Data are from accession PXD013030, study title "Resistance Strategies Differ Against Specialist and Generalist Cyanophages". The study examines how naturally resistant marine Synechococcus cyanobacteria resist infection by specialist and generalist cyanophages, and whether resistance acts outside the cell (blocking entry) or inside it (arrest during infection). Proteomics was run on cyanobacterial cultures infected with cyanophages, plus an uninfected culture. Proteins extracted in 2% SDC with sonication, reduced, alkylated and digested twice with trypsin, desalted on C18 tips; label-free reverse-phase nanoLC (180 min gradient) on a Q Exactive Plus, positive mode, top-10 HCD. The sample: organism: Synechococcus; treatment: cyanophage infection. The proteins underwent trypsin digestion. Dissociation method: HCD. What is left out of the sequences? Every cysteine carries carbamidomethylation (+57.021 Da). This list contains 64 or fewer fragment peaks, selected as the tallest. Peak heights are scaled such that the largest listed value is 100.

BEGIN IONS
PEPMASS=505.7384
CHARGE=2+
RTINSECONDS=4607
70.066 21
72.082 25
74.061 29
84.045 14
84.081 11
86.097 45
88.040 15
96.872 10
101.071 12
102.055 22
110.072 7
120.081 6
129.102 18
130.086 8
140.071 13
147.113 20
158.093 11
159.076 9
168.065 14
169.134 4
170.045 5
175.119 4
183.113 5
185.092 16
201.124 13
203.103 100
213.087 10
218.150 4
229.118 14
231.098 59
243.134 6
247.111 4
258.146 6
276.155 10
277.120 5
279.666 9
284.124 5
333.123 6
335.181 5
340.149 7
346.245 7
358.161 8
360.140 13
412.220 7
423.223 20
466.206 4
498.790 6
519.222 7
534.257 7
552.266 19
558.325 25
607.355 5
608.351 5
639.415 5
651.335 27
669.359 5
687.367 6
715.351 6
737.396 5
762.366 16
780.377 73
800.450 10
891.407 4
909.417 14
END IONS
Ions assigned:
| m/z | ion |
|---|---|
| 203.103 | a(2) |
| 780.377 | y(6) |
| 231.098 | b(2) |
| 74.061 | a(1) |
| 651.335 | y(5) |
| 72.082 | V immonium |
| 102.055 | E immonium |
| 423.223 | y(3) |
| 147.113 | y(1) |
| 552.266 | y(4) |
| 129.102 | y(1)-H2O |
| 762.366 | y(6)-H2O |
| 84.045 | E-H2O immonium |
| 229.118 | int. EV |
| 909.417 | y(7) |
| 201.124 | int. EV-CO |
| 360.140 | b(3) |
| 84.081 | K-NH3 immonium |
| 276.155 | y(2) |
| 213.087 | b(2)-H2O |
| 358.161 | int. EEV |
| 130.086 | y(1)-NH3 |
| 340.149 | int. EEV-H2O |
| 534.257 | y(4)-H2O |
| 258.146 | y(2)-H2O |
| 120.081 | F immonium |
| 277.120 | int. EF |
| 891.407 | y(7)-H2O |
Proposed peptides:
- TEEVEFEK (high)
PTMs: none
Elemental formula: C44H67N9O18
Monoisotopic mass: 1009.4604 Da
Matched intensity: 64%
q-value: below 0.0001
Further peaks fit a co-eluting peptide: NAM(+15.99)VSPVLEPDAKK, 3+, precursor 505.60. Ions: b(3) 333.123, y(3) 346.245, b(5) 519.222, y(5) 558.325, y(6) 687.367, y(7) 800.450